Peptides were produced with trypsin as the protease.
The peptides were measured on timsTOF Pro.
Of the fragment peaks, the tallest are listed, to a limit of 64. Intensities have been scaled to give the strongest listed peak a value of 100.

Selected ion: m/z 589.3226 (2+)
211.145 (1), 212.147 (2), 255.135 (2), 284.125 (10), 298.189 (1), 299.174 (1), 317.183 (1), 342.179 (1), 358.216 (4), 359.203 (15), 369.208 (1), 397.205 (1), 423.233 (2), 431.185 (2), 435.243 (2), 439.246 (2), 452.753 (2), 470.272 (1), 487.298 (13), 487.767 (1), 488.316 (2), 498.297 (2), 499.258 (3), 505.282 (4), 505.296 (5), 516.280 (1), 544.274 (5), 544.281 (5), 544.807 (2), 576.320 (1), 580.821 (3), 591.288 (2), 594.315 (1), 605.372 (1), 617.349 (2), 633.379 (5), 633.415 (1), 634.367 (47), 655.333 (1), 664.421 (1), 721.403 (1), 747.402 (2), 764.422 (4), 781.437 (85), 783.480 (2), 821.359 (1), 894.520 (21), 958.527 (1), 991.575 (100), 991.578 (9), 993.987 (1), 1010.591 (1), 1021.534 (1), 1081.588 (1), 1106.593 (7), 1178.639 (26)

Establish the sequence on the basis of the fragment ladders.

With m/z 589.3226 and charge 2+, the precursor has a neutral mass of 1176.631 Da.

y series (read from the C-terminus; start 19.018, water plus a proton):
y? 359.203: +340.185 = an unresolved gap
y? 487.298: +128.095 = K
y? 634.367: +147.069 = F
y? 781.437: +147.070 = F
y? 894.520: +113.083 = L/I
y? 991.575: +97.055 = P
y? 1106.593: +115.018 = D
The whole peptide (MH+) lies 71.04 above the last y ion, matching A

Reading from the N-terminal end, the b series starts at a proton (1.007):
b? 284.125: +283.118 = perhaps P + W (order unknown)
b? 397.205: +113.080 = L/I
b? 544.274: +147.069 = F

Together the steps give ADPLFFK[340.185 Da], with each open stretch written as its mass. I and L are not distinguished.

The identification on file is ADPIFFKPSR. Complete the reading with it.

340.185 = PSR (calculated 340.186)
Its calculated mass is 1176.629 Da, and the precursor gives 1176.631.

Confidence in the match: 99%
Fragment assignments:
PI internal	211.145
b3	284.125
y3-NH3	342.179
y3	359.203
b4	397.205
y7-NH3++	439.246
y4-NH3	470.272
y4	487.298
PIFF internal	505.282
a5	516.280
b5	544.274
y9-H2O++	544.807
y5-NH3	617.349
PIFFK internal	633.379
y5	634.367
y6-NH3	764.422
y6	781.437
y7	894.520
y8	991.575
y9	1106.593